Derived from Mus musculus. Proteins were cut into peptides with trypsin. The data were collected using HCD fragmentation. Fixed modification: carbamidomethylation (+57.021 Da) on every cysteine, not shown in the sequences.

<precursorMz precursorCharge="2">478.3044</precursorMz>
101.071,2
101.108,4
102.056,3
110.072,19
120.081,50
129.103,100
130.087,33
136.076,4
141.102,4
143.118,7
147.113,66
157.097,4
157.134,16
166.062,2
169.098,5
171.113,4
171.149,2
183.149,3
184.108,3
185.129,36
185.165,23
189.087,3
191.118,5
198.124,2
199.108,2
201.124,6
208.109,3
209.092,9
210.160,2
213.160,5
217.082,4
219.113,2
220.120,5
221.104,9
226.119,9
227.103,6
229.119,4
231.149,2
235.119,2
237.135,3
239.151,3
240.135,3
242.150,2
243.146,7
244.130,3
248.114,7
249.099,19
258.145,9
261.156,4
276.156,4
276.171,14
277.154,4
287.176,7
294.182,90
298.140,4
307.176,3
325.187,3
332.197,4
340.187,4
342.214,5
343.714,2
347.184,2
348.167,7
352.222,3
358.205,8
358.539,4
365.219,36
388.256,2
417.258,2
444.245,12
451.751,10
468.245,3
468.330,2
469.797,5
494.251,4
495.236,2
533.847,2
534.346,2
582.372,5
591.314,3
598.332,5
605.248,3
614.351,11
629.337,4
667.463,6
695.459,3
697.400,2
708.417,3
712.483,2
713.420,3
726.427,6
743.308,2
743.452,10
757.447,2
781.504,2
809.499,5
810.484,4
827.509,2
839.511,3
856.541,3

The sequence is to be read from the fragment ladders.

The precursor ion (m/z 478.3044, charge 2+) has a neutral mass of 954.594 Da.

Starting from water plus a proton (19.018), the y series reads from the C-terminus:
y1 147.113: +128.095 = K
y2 261.156: +114.043 = N
y ion 743.452: +482.296 = a stretch that the mass alone does not identify
y ion 856.541: +113.089 = L/I
From the last y ion up to MH+: 99.06 = V

b ions in order from the N-terminus, measured from a proton (1.007):
b2 213.160: +212.153 = possibly L/I + V
b4 468.330: +255.170 = possibly R + V
b5 582.372: +114.042 = N
b6 695.459: +113.087 = L/I
b7 809.499: +114.040 = N
Taking water and the last b ion from MH+ leaves 128.09 = K

The steps fix VL<gap 255.170>NLNK, where a mass stands for residues that they leave open. I and L are not distinguished.

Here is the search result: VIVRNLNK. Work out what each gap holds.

255.170: VR, 255.170 by calculation
Peptide mass: 954.597 Da (calculated).

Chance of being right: 99%
Peak identities: 147.113 y1 | 261.156 y2 | 743.452 y6 | 856.541 y7 | 213.160 b2 | 468.330 b4 | 582.372 b5 | 695.459 b6 | 809.499 b7 | 129.103 y1-18 | 130.087 y1-17 | 243.146 y2-18 | 244.130 y2-17 | 726.427 y6-17 | 839.511 y7-17 | 185.165 a2 | 667.463 a6 | 781.504 a7 | 469.797 precursor-17^2 | 101.108 immonium K